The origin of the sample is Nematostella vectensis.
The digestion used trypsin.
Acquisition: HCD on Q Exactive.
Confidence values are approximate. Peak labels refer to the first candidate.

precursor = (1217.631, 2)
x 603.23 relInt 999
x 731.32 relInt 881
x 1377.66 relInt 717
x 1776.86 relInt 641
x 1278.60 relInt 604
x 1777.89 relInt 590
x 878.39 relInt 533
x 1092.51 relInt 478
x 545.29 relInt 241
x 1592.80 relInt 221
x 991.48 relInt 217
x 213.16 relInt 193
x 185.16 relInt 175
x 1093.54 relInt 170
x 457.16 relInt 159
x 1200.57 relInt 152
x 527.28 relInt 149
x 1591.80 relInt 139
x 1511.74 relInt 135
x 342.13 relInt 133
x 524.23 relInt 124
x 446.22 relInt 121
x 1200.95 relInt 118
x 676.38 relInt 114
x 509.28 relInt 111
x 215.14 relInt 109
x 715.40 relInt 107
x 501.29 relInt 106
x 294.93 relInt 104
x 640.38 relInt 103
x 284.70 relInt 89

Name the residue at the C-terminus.
The residue is glutamine (Q).

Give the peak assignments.
y5+ (603.23); y6+ (731.32); y11+ (1377.66); y15+ (1776.86); y10+ (1278.60); y7+ (878.39); y9+ (1092.51); b6+ (545.29); y13+ iso1 (1592.80); y8+ (991.48); b2+ (213.16); a2+ (185.16); internal PDED (457.16); b6-H2O+ (527.28); y13+ (1591.80); internal PDE (342.13); internal TI (215.14); b8+ (715.40); b7-H2O+ (640.38)

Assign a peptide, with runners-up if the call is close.
VISSTGIGQTIVWTLFKPDEDQ 99%

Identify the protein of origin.
GTP cyclohydrolase 1 feedback regulatory protein (NEMVEDRAFT_v1g194136, A7SW52), residues 67 to 88.